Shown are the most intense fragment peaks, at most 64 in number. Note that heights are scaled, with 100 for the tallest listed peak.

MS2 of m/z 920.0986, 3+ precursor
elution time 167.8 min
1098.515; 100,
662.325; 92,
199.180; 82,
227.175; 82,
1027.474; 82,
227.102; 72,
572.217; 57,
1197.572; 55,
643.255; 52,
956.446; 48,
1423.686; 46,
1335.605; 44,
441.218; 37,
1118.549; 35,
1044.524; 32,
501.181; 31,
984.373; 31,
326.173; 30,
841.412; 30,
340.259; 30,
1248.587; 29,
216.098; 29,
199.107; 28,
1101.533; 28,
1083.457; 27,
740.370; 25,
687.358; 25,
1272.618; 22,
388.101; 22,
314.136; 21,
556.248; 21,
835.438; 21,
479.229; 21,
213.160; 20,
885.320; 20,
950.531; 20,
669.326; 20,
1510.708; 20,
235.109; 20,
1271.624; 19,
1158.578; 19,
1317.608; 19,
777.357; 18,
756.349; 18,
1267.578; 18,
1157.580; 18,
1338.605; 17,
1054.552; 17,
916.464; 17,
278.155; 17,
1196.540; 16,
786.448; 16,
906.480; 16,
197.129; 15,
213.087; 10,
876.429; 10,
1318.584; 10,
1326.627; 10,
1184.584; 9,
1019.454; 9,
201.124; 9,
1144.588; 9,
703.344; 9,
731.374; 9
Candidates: {"LILYHM(+15.99)EQGM(+15.99)SPEVAADTALDYMK": 0.99}
Formula: C120H188N28O40S3
Monoisotopic mass: 2757.2700 Da
Mass error: +1.4 ppm
Intensity explained: 57%
Bond coverage: 18 of 23
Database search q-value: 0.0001
From protein: Isoaspartyl peptidase/L-asparaginase (ASRGL1, H0ZR41)
What each peak is:
1098.515; 100 y10+,
662.325; 92 none,
199.180; 82 a2+,
227.175; 82 b2+,
1027.474; 82 y9+,
227.102; 72 internal PE,
572.217; 57 none,
1197.572; 55 y11+,
643.255; 52 none,
956.446; 48 y8+,
1423.686; 46 y13+,
1335.605; 44 b11+,
441.218; 37 y3+,
1118.549; 35 none,
1044.524; 32 b8+,
501.181; 31 none,
984.373; 31 none,
326.173; 30 internal PEV,
841.412; 30 y7+,
340.259; 30 b3+,
1248.587; 29 b10+,
216.098; 29 none,
199.107; 28 internal PE-CO,
1101.533; 28 b9+,
1083.457; 27 none,
740.370; 25 y6+,
687.358; 25 none,
1272.618; 22 none,
388.101; 22 none,
314.136; 21 internal SPE,
556.248; 21 y4+,
835.438; 21 none,
479.229; 21 none,
213.160; 20 none,
885.320; 20 none,
950.531; 20 none,
669.326; 20 y5+,
1510.708; 20 y14+,
235.109; 20 none,
1271.624; 19 none,
1158.578; 19 none,
1317.608; 19 b11-H2O+,
777.357; 18 none,
756.349; 18 none,
1267.578; 18 none,
1157.580; 18 none,
1338.605; 17 none,
1054.552; 17 none,
916.464; 17 b7+,
278.155; 17 y2+,
1196.540; 16 none,
786.448; 16 none,
906.480; 16 none,
197.129; 15 none,
213.087; 10 none,
876.429; 10 none,
1318.584; 10 b11-NH3+,
1326.627; 10 y12+,
1184.584; 9 b10-CH4SO+,
1019.454; 9 none,
201.124; 9 none,
1144.588; 9 none,
703.344; 9 y13-H2O++,
731.374; 9 none

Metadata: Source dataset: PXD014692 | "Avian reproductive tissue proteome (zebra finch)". The biological source of the sample is Taeniopygia guttata. Recorded for this sample: run type: fraction series; extract: RIPA buffer protein extract, SDS-PAGE in-gel tryptic digest. Proteolysis was carried out with trypsin. Fragmentation by HCD; spectra measured on Q Exactive.